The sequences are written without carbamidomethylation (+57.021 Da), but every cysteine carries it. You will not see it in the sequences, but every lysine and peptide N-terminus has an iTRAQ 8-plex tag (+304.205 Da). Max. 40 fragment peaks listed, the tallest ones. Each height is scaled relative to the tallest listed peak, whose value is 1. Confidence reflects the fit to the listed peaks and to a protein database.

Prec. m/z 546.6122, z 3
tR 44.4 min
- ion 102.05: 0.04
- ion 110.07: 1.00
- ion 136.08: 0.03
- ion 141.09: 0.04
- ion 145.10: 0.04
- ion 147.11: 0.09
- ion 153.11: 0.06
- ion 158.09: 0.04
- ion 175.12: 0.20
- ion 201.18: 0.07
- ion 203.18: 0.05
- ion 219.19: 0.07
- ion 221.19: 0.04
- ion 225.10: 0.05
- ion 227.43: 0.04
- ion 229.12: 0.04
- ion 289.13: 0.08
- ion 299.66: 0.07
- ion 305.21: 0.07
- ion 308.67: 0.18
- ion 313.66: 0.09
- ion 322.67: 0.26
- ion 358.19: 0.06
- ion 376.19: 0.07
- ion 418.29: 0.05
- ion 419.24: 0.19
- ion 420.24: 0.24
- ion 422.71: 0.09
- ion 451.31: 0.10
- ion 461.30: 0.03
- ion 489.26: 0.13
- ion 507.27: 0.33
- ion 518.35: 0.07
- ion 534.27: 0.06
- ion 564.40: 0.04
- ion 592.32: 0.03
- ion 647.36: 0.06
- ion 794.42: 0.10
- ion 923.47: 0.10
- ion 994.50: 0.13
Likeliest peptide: N(+0.98)SHAEFLDIMR 0.99
Modified residues: deamidation on N1 | Theoretical neutral mass: 1636.8186 Da | Precursor mass error: -2.3 ppm | Intensity explained: 74% | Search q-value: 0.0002 | Precursor neutral mass: 1636.815 Da
What each peak is: 102.05 immonium E, 110.07 immonium H, 158.09 y1-NH3, 175.12 y1, 225.10 int SH, 229.12 int LD, 289.13 y2-NH3, 313.66 b3-H2O^2, 322.67 b3^2, 358.19 b4^2, 376.19 int FLD, 419.24 y3, 420.24 b1, 422.71 b5^2, 489.26 b2-H2O, 507.27 b2, 534.27 y4, 647.36 y5, 794.42 y6, 923.47 y7, 994.50 y8

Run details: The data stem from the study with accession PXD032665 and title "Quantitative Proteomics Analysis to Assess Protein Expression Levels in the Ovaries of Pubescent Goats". The sample material stems from Capra hircus. Sample details: strain: Anhui white goat; material: ovary; itraq mix: prepubertal and pubertal ovaries. Proteins were proteolysed with trypsin. For these measurements the instrument was Q Exactive HF.